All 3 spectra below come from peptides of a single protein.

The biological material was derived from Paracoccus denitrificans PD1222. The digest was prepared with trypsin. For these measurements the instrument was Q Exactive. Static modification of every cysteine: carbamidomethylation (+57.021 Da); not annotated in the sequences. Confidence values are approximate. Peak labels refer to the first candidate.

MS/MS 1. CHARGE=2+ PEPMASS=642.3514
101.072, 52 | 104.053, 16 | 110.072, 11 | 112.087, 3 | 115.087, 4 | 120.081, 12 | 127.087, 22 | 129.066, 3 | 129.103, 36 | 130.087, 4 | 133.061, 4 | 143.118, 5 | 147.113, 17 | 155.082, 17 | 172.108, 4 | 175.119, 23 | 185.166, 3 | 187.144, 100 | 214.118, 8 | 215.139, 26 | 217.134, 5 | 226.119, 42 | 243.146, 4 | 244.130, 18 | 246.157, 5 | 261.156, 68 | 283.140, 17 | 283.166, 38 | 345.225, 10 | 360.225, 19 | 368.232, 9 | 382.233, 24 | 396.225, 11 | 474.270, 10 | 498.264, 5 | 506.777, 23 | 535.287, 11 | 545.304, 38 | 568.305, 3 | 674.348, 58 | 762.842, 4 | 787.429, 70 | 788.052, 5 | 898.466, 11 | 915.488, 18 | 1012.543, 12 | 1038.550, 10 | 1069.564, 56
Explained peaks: [(175.12, "y1 +R"), (246.16, "y2 +A"), (345.23, "y3 +V"), (474.27, "y4 +E"), (545.30, "y5 +A"), (674.35, "y6 +E"), (787.43, "y7 +L"), (915.49, "y8 +Q"), (1012.54, "y9 +P"), (506.78, "y9(2+)"), (1069.56, "y10 +G"), (535.29, "y10(2+)"), (215.14, "b2 +TL"), (1038.55, "b10"), (898.47, "y8-NH3"), (498.26, "y9-NH3(2+)"), (187.14, "a2"), (127.09, "internal GP-CO"), (155.08, "internal GP"), (226.12, "internal PQ"), (283.14, "internal GPQ"), (396.23, "internal LGPQ"), (101.07, "Imm-Q"), (112.09, "Imm-R-NH3")]
Top candidate: TLGPQLEAEVAR
Posterior probability: 99%

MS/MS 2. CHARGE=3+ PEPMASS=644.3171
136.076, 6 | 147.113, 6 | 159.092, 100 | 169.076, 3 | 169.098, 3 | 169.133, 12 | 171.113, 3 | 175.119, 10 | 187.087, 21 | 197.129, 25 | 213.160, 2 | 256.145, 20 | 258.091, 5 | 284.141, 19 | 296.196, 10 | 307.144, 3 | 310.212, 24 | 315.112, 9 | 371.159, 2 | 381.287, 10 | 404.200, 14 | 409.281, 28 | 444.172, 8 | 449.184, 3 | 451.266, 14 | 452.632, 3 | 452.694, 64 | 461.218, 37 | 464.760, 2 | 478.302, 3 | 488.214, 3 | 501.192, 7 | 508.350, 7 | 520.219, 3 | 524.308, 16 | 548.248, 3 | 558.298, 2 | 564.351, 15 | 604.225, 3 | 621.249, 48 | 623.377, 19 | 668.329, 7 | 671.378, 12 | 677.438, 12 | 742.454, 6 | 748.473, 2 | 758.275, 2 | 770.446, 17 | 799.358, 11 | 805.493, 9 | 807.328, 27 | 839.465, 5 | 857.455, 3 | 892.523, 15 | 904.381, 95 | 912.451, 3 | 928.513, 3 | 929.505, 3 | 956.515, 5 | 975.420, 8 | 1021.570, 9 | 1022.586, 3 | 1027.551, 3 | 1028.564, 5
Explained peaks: [(147.11, "y1 +K"), (307.14, "y2 +C"), (404.20, "y3 +P"), (461.22, "y4 +G"), (621.25, "y5 +C"), (807.33, "y6 +W"), (904.38, "y7 +P"), (452.69, "y7(2+)"), (975.42, "y8 +A"), (488.21, "y8(2+)"), (197.13, "b2 +VP"), (296.20, "b3 +V"), (409.28, "b4 +I"), (508.35, "b5 +V"), (623.38, "b6 +D"), (770.45, "b7 +F"), (604.23, "y5-NH3"), (169.13, "a2"), (381.29, "a4"), (742.45, "a7"), (169.10, "internal AP"), (213.16, "internal VI"), (256.15, "internal PW-CO"), (258.09, "internal PC"), (284.14, "internal PW"), (310.21, "internal PVI"), (315.11, "internal CGP"), (444.17, "internal PWC"), (449.18, "internal DFW"), (501.19, "internal PWCG"), (520.22, "internal DFWA"), (524.31, "internal PVIVD"), (548.25, "internal VDFW"), (671.38, "internal PVIVDF"), (758.28, "internal PWCGPC"), (159.09, "Imm-W")]
Top candidate: VPVIVDFWAPWCGPCK
Posterior probability: 99%
Another precursor seems to contribute: SPISPADMLESGALIYLR (3+, m/z 645.01): y1 175.12, y3 451.27, y4 564.35, b7 668.33, y5 677.44, y6 748.47, y7 805.49, y8 892.52, b9 912.45, y9 1021.57

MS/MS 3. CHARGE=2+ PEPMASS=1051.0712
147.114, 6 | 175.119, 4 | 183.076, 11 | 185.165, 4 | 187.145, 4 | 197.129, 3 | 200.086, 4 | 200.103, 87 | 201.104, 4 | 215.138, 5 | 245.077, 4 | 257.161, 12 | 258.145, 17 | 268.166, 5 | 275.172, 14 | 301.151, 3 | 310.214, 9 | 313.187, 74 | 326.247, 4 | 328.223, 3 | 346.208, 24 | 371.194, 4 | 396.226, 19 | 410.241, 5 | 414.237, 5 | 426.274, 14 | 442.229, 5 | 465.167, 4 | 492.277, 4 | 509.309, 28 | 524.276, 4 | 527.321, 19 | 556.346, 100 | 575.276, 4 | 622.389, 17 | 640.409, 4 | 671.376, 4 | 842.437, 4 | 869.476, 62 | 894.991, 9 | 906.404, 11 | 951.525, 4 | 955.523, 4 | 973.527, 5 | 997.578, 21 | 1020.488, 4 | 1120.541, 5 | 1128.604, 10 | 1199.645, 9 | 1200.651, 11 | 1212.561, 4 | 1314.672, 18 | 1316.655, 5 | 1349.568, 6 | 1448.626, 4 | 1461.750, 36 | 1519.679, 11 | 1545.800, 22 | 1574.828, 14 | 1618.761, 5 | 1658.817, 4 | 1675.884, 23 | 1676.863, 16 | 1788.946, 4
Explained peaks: [(147.11, "y1 +K"), (275.17, "y2 +Q"), (346.21, "y3 +A"), (556.35, "y5 +PL"), (671.38, "y6 +D"), (869.48, "y8 +PT"), (997.58, "y9 +K"), (1128.60, "y10 +M"), (1199.65, "y11 +A"), (1314.67, "y12 +D"), (1461.75, "y13 +F"), (1574.83, "y14 +I"), (1675.88, "y15 +T"), (1788.95, "y16 +L"), (894.99, "y16(2+)"), (951.53, "y17(2+) +L"), (200.10, "b2 +AQ"), (313.19, "b3 +L"), (426.27, "b4 +L"), (527.32, "b5 +T"), (640.41, "b6 +I"), (973.53, "b9 +FDA"), (1545.80, "b14"), (257.16, "y2-H2O"), (258.15, "y2-NH3"), (1658.82, "y15-NH3"), (183.08, "b2-NH3"), (509.31, "b5-H2O"), (622.39, "b6-H2O"), (955.52, "b9-H2O"), (187.15, "internal LT-CO"), (197.13, "internal LT-H2O"), (215.14, "internal LT"), (310.21, "internal LLT-H2O"), (328.22, "internal LLT"), (410.24, "internal PLAQ"), (442.23, "internal KPTD"), (524.28, "internal PTDPL"), (201.10, "b2 isotope"), (1200.65, "y11 isotope")]
Top candidate: AQLLTIFDAMKPTDPLAQK
Posterior probability: 99%

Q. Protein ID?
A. Thioredoxin domain (Pden_2371, A1B4L7).

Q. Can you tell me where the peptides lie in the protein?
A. VPVIVDFWAPWCGPCK (36-51), TLGPQLEAEVAR (52-63), AQLLTIFDAMKPTDPLAQK (274-292).

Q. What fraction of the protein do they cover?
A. 47 of 303 residues, which is 16%.